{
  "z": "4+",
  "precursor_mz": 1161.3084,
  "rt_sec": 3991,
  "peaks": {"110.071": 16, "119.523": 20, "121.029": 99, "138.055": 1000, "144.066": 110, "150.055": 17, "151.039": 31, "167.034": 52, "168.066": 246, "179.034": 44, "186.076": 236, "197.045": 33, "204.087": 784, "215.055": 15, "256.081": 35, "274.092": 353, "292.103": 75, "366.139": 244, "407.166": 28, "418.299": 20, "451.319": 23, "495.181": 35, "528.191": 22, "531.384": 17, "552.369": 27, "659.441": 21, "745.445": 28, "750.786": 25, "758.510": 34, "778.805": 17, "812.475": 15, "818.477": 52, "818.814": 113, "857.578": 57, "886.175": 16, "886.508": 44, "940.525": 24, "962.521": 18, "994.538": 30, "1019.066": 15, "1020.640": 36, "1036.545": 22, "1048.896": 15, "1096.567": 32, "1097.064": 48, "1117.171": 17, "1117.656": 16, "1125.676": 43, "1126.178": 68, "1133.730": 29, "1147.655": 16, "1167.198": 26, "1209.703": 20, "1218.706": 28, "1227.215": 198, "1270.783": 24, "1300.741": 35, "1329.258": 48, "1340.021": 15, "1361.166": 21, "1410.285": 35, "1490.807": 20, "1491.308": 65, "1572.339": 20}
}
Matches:
  (tmtpro)-LLQVVYLHSNNITK(tmtpro) with an N-glycan of about 2392 Da, composition not settled	90%
Precursor neutral mass: 4641.204 Da
Ion assignments: 110.071 immonium H; 138.055 HexNAc fragment oxonium; 144.066 HexNAc fragment oxonium; 168.066 HexNAc-2H2O oxonium; 186.076 HexNAc-H2O oxonium; 204.087 HexNAc oxonium; 274.092 NeuAc-H2O oxonium; 292.103 NeuAc oxonium; 366.139 HexHexNAc oxonium; 418.299 b1; 451.319 y1; 528.191 Hex2HexNAc oxonium; 531.384 b2; 552.369 y2; 659.441 b3; 750.786 Y0(3+); 758.510 b4; 818.477 Y1(3+); 818.814 Y1(3+) iso1; 857.578 b5; 886.175 Y2(3+); 886.508 Y2(3+) iso1; 1020.640 b6; 1125.676 Y0(2+); 1126.178 Y0(2+) iso1; 1133.730 b7; 1227.215 Y1(2+); 1270.783 b8; 1490.807 Y4(2+); 1491.308 Y4(2+) iso1

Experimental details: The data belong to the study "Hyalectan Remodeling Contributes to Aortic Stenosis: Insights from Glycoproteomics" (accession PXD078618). Sample from Homo sapiens. Sample details: material: aortic valve leaflet; extract: guanidine HCl extract, glycopeptide enriched (HILIC-Z); multiplexed groups: control valve, noncalcified and calcified regions of diseased valve, pooled reference. Protease: trypsin. Spectra were acquired by HCD fragmentation; the instrument was Orbitrap Ascend.